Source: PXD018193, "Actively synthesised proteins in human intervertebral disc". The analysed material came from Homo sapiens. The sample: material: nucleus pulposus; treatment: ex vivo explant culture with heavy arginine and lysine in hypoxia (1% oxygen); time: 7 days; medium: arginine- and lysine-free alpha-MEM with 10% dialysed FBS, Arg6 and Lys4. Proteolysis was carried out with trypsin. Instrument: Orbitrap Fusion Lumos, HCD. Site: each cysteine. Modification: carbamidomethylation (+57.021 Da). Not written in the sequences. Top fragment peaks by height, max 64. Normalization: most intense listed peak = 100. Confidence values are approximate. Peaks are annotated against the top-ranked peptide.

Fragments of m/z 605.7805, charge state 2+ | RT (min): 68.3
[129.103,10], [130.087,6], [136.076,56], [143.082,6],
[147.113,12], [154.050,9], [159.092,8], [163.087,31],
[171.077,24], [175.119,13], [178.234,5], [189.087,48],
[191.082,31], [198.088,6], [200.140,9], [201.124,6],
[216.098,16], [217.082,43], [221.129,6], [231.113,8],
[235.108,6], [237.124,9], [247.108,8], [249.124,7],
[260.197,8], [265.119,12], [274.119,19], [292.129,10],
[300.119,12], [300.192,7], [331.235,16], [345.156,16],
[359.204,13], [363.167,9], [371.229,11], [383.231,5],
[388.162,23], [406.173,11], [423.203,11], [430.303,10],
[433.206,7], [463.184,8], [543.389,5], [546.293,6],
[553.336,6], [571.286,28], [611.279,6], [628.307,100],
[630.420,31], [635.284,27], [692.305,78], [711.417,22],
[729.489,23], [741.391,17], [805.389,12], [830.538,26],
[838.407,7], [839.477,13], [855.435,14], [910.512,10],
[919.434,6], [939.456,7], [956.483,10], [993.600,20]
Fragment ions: a1 163.087, y1 175.119, b1 191.082, b2-18 274.119, b2 292.129, y3-64 359.204, b3-18 388.162, b3 406.173, y3 423.203, y5-64 571.286, y6-64 628.307, y5 635.284, y6 692.305, y7-64 741.391, y7 805.389, y8-64 855.435, y8 919.434, y9-64 956.483
Putative IDs:
1. [+43.0058]-FTNIGPDTM[+15.9949]R (85%)
Calculated monoisotopic mass: 1209.5448 Da
From protein: Fibronectin (FN1, P02751)
Measured neutral mass: 1209.546 Da
Residues whose order the peaks leave open: P6-D7, T8-M9